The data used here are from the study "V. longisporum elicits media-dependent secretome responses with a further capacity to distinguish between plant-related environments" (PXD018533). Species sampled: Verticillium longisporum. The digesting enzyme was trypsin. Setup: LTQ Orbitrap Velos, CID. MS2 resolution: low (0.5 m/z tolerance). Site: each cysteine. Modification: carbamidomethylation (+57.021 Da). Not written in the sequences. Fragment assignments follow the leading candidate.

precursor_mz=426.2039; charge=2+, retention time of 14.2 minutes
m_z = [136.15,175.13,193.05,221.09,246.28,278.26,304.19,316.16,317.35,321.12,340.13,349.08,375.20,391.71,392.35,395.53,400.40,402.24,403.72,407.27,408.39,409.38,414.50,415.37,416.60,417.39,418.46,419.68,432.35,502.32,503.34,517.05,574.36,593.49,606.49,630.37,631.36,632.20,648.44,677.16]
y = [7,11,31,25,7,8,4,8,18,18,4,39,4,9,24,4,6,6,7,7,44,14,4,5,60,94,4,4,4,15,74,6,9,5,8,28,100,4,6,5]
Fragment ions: [(175.13, "y1 +R"), (246.28, "y2 +A"), (317.35, "y3 +A"), (432.35, "y4 +N(deam)"), (503.34, "y5 +A"), (574.36, "y6 +A"), (631.36, "y7 +G"), (316.16, "y7^2"), (221.09, "b2 +GY"), (278.26, "b3 +G"), (349.08, "b4 +A"), (606.49, "b7 +AN(deam)A"), (677.16, "b8 +A"), (415.37, "y4-17"), (402.24, "b5-18"), (193.05, "a2"), (392.35, "a5"), (417.39, "parent-18^2"), (136.15, "immonium Y"), (632.20, "y7 isotope")]
Putative IDs:
  GYGAAN(deam)AAR: 99%
PTMs: deamidation on N6 | Formula: C35H54N12O13 | Monoisotopic mass: 850.3933 Da | Precursor mass error: -0.1 ppm | Matched intensity: 66% | Backbone bonds with an ion: 7 of 8 | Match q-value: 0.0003